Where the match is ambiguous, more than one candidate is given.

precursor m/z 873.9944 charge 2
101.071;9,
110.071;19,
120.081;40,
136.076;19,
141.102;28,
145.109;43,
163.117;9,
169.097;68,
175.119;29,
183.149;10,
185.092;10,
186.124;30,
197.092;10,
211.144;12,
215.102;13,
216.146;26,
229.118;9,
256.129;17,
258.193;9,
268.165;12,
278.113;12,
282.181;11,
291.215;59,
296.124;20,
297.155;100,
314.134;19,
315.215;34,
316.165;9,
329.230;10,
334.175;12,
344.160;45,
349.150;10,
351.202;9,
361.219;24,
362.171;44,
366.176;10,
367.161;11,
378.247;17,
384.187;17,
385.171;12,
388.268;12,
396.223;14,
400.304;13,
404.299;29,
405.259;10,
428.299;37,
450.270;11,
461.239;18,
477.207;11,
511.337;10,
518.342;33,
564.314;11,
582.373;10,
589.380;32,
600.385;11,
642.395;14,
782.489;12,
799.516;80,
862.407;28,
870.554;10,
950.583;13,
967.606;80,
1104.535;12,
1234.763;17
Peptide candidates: {"[Acetyl]-SSPAQPAVPAPLANLK[iTRAQ4plex]": "99%"}
PTMs: acetylation on the N-terminus and an iTRAQ 4-plex tag on K16 | Molecular formula: C76[13C]3H131N20[15N]O23 | Calculated mass: 1745.9798 Da | Error: -3.2 ppm | Share of listed intensity explained: 47% | Bonds covered: 10 of 15 | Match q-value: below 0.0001
Ion assignments:
- 291.215: y_1
- 404.299: y_2
- 518.342: y_3
- 589.380: y_4
- 799.516: y_6
- 870.554: y_7
- 967.606: y_8
- 1234.763: y_11
- 314.134: b_3
- 385.171: b_4
- 782.489: y_6-NH3
- 950.583: y_8-NH3
- 296.124: b_3-H2O
- 367.161: b_4-H2O
- 256.129: internal SPA
- 268.165: internal PAV
- 282.181: internal APL
- 297.155: internal PAQ
- 384.187: internal SPAQ
- 396.223: internal QPAV
- 450.270: internal PAPLA
- 564.314: internal PAQPAV
- 101.071: Imm-Q
- 145.109: tag ion

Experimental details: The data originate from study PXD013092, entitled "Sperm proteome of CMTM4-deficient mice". The sample was obtained from Mus musculus. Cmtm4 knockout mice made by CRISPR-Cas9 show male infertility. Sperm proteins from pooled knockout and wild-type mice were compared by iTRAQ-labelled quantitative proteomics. The sample: material: sperm; itraq mix: Cmtm4 knockout and wild type. Cleaved with trypsin. For these measurements the instrument was Q Exactive.